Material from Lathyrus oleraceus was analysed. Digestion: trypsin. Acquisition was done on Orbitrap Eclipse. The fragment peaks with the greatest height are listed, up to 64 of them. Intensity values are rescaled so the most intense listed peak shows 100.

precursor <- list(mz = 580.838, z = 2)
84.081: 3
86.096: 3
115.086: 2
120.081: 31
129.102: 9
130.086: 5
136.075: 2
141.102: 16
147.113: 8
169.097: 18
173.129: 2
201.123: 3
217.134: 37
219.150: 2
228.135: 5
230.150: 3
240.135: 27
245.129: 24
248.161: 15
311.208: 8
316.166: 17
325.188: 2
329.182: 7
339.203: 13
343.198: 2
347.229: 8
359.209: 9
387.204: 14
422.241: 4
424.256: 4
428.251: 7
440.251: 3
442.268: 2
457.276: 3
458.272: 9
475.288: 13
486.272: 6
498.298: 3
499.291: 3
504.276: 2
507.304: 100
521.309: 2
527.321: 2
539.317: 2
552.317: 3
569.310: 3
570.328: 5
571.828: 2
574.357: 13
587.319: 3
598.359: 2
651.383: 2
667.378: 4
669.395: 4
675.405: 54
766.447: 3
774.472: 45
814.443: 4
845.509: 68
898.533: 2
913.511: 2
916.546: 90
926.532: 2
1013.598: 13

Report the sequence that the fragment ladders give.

Precursor neutral mass is 1159.661 Da (m/z 580.838, charge state 2+).

y series from the C-terminal end, starting value H2O + H+ (19.018):
y1 147.113: +128.095 = K
y2 248.161: +101.048 = T
y3 347.229: +99.068 = V
y4 475.288: +128.059 = Q
y5 574.357: +99.069 = V
y6 675.405: +101.048 = T
y7 774.472: +99.067 = V
y8 845.509: +71.037 = A
y9 916.546: +71.037 = A
y10 1013.598: +97.052 = P
Taking the last y ion from MH+ leaves 147.07 = F

b ladder from the N-terminus, baseline proton = 1.007:
b2 245.129: +244.122 = a mass that would fit F + P, or L/I + M
b3 316.166: +71.037 = A
b4 387.204: +71.038 = A
b5 486.272: +99.068 = V
b6 587.319: +101.047 = T
b8 814.443: +227.124 = a mass that would fit A + R, or L/I + N, or Q + V
b9 913.511: +99.068 = V
Taking water and the last b ion from MH+ leaves 229.15 = a mass that would fit K + T

The peptide matched here is FPAAVTVQVTK; its mass is calculated as 1159.660 Da.

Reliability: very high
Identified fragments:
147.113	y1
248.161	y2
347.229	y3
475.288	y4
574.357	y5
675.405	y6
774.472	y7
845.509	y8
916.546	y9
1013.598	y10
507.304	y10++
245.129	b2
316.166	b3
387.204	b4
486.272	b5
587.319	b6
814.443	b8
913.511	b9
129.102	y1-H2O
130.086	y1-NH3
230.150	y2-H2O
457.276	y4-H2O
898.533	y9-H2O
498.298	y10-H2O++
569.310	b6-H2O
217.134	a2
359.209	a4
571.828	p-H2O++
141.102	internal-PA-CO
169.097	internal-PA
173.129	internal-VT-CO
201.123	internal-VT
228.135	internal-VQ
240.135	internal-PAA
329.182	internal-TVQ
339.203	internal-PAAV
343.198	internal-AAVT
428.251	internal-VTVQ
440.251	internal-PAAVT
539.317	internal-PAAVTV
84.081	K-NH3 immonium
120.081	F immonium